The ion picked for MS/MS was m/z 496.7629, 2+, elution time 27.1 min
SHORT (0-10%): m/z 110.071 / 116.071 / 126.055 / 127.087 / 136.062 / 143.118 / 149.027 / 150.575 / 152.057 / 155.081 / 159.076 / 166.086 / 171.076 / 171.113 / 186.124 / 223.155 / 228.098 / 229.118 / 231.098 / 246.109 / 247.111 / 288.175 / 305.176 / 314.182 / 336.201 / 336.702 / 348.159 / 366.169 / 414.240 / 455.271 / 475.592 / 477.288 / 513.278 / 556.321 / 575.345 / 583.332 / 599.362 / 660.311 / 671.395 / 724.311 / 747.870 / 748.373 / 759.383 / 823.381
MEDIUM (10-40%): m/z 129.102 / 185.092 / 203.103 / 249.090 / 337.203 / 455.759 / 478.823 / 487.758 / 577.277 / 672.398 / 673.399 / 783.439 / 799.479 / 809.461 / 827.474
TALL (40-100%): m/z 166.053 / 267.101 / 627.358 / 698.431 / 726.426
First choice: ARVQTAVTM(ox)
Reliability: low, 60%
Alternative assignments: RSGVGVAVTM(ox) - low, 40%
Different peptides fit this precursor.
Peak identities, assuming the first:
mz,ion
143.118,internal-AV-CO
166.053,y1
171.113,internal-AV
203.103,y2-CH4SO
249.090,y2-H2O
267.101,y2
305.176,b6-H2O++
314.182,b6++
348.159,y3-H2O
366.169,y3
414.240,b8++
455.271,b4
487.758,p-H2O++
556.321,b5
599.362,a6
627.358,b6
698.431,a7
726.426,b7
799.479,a8
809.461,b8-H2O
827.474,b8

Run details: The biological material was derived from Homo sapiens. The samples were not digested with a protease. These are HCD spectra acquired on Orbitrap Fusion Lumos.